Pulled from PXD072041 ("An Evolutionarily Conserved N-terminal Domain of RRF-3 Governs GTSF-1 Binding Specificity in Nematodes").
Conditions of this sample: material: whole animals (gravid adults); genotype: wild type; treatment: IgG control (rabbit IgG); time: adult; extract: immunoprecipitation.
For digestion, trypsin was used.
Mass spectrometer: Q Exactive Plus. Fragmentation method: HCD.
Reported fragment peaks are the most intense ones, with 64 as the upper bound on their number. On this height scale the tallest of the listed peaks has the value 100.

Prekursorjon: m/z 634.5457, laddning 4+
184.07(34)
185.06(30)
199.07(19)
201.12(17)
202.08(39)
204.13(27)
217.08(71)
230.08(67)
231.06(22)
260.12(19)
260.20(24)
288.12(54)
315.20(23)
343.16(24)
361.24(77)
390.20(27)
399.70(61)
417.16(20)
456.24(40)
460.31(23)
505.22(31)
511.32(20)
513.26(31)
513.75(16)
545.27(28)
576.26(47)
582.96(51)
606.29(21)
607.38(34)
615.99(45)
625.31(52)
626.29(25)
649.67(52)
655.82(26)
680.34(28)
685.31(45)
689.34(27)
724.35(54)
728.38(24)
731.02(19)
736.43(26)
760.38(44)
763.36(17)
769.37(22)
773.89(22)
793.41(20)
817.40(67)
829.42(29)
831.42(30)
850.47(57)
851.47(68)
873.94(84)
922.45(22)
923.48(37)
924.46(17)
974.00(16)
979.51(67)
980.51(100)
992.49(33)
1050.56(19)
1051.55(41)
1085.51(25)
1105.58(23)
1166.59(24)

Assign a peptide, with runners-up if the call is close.
NDDDETVLSVHVADGHAAIAN(deam)GEGK
Probability correct: 98%
Could also be: n/a

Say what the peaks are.
a_2 at 202.08, y_2 at 204.13, b_2 at 230.08, y_4 at 390.20, y_5 at 505.22, y_11++ at 513.26, y_17+++ at 545.27, y_6 at 576.26, y_18+++ at 582.96, y_13++ at 606.29, y_19+++ at 615.99, y_20+++ at 649.67, y_14++ at 655.82, y_7 at 689.34, y_15++ at 724.35, y_22+++ at 731.02, y_8 at 760.38, y_23+++ at 769.37, y_16++ at 773.89, y_17++ at 817.40, y_9 at 831.42, y_18++ at 873.94, y_19++ at 923.48, y_20++ at 974.00

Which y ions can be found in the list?
y2, y4, y5, y6, y7, y8, y9, y11, y13, y14, y15, y16, y17, y18, y19, y20, y22 and y23.

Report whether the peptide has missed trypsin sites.
The peptide contains none.

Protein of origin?
Uncharacterized protein (WBGene00104946, A0A8R1YFW3, Pristionchus pacificus), residues 3105 to 3129.

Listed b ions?
b2.